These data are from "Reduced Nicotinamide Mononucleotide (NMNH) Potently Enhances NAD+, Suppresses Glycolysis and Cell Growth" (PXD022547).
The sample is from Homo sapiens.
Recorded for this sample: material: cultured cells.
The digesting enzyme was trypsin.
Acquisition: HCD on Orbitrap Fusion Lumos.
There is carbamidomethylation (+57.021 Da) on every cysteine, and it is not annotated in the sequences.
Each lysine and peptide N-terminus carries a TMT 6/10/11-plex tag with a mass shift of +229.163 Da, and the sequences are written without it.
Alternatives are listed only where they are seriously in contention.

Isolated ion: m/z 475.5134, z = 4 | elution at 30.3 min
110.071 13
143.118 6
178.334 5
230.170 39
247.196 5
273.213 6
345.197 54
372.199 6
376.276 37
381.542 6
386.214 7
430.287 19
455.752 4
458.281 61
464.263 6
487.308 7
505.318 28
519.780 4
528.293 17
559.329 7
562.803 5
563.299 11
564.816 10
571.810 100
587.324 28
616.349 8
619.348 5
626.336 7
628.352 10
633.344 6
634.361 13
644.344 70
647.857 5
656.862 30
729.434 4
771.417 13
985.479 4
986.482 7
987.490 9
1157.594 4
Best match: DLEGLSQRHEEK
ID confidence: secure
Chemical formula: C75[13C]8H137N21[15N]2O27; Calculated mass: 1898.0263 Da; Precursor mass error: -1.0 ppm; Share of listed intensity explained: 93%; Bonds covered: 11 of 11; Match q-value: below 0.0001; Source protein: Myosin-9 (MYH9, P35579); Taxon: Homo sapiens
Fragment ions: 376.276 = y1, 505.318 = y2, 634.361 = y3, 771.417 = y4, 386.214 = y4 2+, 464.263 = y5 2+, 528.293 = y6 2+, 571.810 = y7 2+, 381.542 = y7 3+, 628.352 = y8 2+, 656.862 = y9 2+, 345.197 = b1, 458.281 = b2, 587.324 = b3, 644.344 = b4, 564.816 = b8 2+, 633.344 = b9 2+, 487.308 = y2-H2O, 616.349 = y3-H2O, 455.752 = y5-NH3 2+, 519.780 = y6-NH3 2+, 562.803 = y7-H2O 2+, 563.299 = y7-NH3 2+, 619.348 = y8-H2O 2+, 647.857 = y9-H2O 2+, 626.336 = b4-H2O, 430.287 = a2, 559.329 = a3, 372.199 = internal SQR, 110.071 = imm H, 230.170 = tag ion